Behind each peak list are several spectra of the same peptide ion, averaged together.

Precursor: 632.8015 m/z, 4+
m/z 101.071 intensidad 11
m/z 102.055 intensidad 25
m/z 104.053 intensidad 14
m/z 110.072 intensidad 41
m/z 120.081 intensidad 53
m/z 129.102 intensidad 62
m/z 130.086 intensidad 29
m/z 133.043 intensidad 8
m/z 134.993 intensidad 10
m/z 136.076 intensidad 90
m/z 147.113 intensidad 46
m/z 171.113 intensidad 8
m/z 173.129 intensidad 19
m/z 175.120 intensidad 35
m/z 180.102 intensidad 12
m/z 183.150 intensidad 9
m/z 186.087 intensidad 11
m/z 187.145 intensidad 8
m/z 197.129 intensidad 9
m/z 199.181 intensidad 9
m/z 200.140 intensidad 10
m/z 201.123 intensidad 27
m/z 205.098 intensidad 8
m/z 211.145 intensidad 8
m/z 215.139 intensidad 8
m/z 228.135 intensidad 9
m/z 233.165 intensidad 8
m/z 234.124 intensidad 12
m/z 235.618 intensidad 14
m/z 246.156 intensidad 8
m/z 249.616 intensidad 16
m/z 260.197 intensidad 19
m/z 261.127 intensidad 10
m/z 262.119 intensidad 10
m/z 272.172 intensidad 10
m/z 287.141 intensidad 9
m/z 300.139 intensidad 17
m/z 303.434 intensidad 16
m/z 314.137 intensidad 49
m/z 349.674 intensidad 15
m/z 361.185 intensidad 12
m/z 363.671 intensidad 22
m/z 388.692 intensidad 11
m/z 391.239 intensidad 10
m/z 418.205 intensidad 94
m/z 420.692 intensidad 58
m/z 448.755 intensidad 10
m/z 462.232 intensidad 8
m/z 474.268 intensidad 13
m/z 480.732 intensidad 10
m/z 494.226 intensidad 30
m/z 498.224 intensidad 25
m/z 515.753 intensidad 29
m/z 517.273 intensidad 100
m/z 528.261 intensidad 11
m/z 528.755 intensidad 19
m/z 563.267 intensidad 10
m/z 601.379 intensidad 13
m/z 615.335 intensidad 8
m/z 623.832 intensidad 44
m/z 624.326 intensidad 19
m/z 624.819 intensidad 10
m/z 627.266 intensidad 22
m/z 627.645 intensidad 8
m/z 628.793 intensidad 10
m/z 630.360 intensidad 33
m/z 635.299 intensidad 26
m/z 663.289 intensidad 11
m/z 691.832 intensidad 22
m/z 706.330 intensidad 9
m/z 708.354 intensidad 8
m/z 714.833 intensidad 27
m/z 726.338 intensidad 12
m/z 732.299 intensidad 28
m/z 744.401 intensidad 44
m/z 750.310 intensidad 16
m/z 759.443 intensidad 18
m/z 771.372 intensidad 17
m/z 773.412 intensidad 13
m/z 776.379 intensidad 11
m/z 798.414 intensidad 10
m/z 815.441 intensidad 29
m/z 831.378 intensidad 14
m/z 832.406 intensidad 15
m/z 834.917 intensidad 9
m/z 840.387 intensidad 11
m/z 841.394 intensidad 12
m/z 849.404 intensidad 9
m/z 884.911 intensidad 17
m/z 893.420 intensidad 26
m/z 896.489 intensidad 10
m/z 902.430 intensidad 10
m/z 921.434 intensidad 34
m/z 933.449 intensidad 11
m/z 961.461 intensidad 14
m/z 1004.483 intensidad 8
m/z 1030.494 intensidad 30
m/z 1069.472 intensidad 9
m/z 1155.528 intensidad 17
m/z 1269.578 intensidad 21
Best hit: M[Oxidation]RGHEVNFIC[Carbamidomethyl]ADDAHGTPIMLK
Conf.: almost certain
Modified residues: oxidation on M1 and carbamidomethylation on C10
Chemical formula: C107H170N32O33S3
Backbone bonds with an ion: 12 of 21
From protein: Methionine--tRNA ligase (metG, P00959)
Order not fixed by the main ion series: M1-H4, C10-A14, G16-T17, P18-I19
Identified fragments:
y1-H2O: 129.10
b7++: 420.69
F immonium: 120.08
b5++: 314.14
y1: 147.11
H immonium: 110.07
b8++: 494.23
y1-NH3: 130.09
y13++: 714.83
y16-NH3++: 893.42
b4: 498.22
E immonium: 102.06
b5: 627.27
b6++: 363.67
y2: 260.20
y7: 759.44
y14++: 771.37
b4++: 249.62
M immonium: 104.05
int. VNFI: 474.27
y5: 601.38
b6: 726.34
int. VNF: 361.19
b7-CH4SO: 776.38
y3: 391.24
y8++: 448.76
b5-CH4SO: 563.27
b19++: 1069.47
C(cam) immonium: 133.04

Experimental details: Sample origin: Escherichia coli. Precursors were fragmented using HCD.